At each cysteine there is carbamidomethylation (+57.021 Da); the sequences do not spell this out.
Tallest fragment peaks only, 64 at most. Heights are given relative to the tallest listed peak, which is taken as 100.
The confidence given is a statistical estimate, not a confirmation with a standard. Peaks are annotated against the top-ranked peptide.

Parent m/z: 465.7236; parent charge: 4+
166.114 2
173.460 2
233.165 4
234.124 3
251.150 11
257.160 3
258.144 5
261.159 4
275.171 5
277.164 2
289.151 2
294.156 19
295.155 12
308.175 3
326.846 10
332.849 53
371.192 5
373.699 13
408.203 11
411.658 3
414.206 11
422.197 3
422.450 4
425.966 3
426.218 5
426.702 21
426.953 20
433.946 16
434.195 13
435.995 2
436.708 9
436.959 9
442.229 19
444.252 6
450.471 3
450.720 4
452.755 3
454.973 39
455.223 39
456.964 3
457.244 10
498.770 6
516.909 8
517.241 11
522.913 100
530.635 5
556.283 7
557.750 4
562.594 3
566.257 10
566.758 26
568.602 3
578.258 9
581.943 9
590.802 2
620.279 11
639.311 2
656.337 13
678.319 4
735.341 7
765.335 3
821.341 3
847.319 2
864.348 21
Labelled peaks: 166.114 = y(2)^2; 251.150 = int. IH; 294.156 = b(2); 295.155 = y(7)^3; 332.849 = y(8)^3; 371.192 = y(9)^3; 373.699 = y(6)^2; 414.206 = y(10)^3; 426.702 = y(14)^4; 426.953 = y(14)^4 iso1; 442.229 = y(7)^2; 498.770 = y(8)^2; 522.913 = y(13)^3; 556.283 = y(9)^2; 557.750 = b(9)^2; 562.594 = b(14)^3; 568.602 = y(14)^3; 620.279 = b(5); 678.319 = y(11)^2; 735.341 = y(12)^2; 765.335 = b(13)^2; 847.319 = b(7)-NH3; 864.348 = b(7)
Plausible peptides:
#1 [+43.0058]-LHPNDEDIHTANERR 70%
Measured neutral mass: 1858.865 Da

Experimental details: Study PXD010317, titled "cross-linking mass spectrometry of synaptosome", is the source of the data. The analysed material came from Mus musculus. Cross-linking mass spectrometry with the MS-cleavable cross-linker DSSO was used to map protein-protein interactions and complex architecture in synaptosome and microsome fractions from mouse hippocampus and cerebellum. Each preparation was fractionated by strong cation exchange and the later, higher-charged fractions were analysed by LC-MS. The sample: run type: fraction series; strain: C57BL/6; material: hippocampus; extract: synaptosome fraction; treatment: DSSO cross-linking; fraction: SCX fraction 19. The peptides result from digestion with trypsin. The mass spectrometer used was LTQ Orbitrap Elite, with CID as the fragmentation method.